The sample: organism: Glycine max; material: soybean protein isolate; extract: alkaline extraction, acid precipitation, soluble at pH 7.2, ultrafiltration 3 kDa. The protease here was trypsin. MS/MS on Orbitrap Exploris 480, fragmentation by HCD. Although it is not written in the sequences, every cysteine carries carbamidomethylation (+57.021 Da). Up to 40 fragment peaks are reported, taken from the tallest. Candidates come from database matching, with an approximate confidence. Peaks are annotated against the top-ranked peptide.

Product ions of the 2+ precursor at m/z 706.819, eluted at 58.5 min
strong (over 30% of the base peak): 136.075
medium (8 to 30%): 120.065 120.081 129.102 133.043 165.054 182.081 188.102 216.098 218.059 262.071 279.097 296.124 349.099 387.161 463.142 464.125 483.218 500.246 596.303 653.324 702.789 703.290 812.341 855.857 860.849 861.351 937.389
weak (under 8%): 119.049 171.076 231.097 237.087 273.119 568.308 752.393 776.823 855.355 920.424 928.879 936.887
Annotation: y1 +Y at 182.08, y2 +N at 296.12, b2 +NT at 216.10, b3 +G at 273.12, b4 +N at 387.16, b5 +L at 500.25, y2-NH3 at 279.10, b5-NH3 at 483.22, b6-NH3 at 596.30, b7-NH3 at 653.32, b8-NH3 at 752.39, a2 at 188.10, int(CG) at 218.06, int(CGM) at 349.10, int(CGMN) at 463.14, imm C(cam) at 133.04, imm Y at 136.08
Shortlist:
1. NTGNLLGVCGMNY | very strong
Formula: C58H93N17O20S2 | Theoretical neutral mass: 1411.6224 Da | Measured neutral mass: 1411.623 Da | Termini: one end was not made by the enzyme